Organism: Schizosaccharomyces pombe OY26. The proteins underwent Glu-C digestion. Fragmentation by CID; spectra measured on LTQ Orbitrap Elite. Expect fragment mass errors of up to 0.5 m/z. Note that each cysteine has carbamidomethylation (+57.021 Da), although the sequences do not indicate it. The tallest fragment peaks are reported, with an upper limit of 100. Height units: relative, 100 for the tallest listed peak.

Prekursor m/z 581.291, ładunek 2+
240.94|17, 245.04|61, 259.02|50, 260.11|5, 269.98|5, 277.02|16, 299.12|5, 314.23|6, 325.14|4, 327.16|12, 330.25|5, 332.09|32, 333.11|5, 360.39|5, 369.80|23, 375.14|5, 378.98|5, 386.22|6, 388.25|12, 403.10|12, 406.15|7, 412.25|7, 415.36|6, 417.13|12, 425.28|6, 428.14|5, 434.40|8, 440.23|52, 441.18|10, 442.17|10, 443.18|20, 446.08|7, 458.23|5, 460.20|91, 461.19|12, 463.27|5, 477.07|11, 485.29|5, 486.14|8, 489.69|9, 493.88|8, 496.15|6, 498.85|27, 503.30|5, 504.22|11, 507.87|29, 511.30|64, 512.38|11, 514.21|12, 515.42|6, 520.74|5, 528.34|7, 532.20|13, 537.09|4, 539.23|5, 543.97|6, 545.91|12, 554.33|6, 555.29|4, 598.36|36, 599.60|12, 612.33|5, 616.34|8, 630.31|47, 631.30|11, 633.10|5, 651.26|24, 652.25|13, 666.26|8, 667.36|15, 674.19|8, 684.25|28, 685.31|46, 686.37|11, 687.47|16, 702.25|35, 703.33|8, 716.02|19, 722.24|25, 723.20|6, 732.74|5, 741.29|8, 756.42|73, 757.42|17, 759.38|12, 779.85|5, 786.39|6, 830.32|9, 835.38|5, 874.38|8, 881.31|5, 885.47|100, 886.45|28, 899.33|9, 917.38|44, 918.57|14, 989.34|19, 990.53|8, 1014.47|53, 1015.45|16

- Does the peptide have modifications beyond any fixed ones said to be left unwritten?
  No modification to report.

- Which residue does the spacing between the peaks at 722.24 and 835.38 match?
  The gap comes to 113.14. The residue that fits is leucine or isoleucine (L/I), residue mass 113.08.

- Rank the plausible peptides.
  RVAIASSAEEE
Chance of being right: 99%

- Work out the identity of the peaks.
  277.02 → y2
406.15 → y3
477.07 → y4
651.26 → y6
722.24 → y7
835.38 → y8
327.16 → b3
440.23 → b4
511.30 → b5
598.36 → b6
685.31 → b7
756.42 → b8
885.47 → b9
1014.47 → b10
259.02 → y2-H2O
667.36 → b7-H2O
299.12 → a3
412.25 → a4
441.18 → b4 isotope
512.38 → b5 isotope
652.25 → y6 isotope
686.37 → b7 isotope
723.20 → y7 isotope
757.42 → b8 isotope
886.45 → b9 isotope
1015.45 → b10 isotope

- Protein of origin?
  Probable transketolase (SPBC2G5.05, Q9URM2), residues 305 to 315.

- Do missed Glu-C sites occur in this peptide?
  2 missed: after E9 and E10.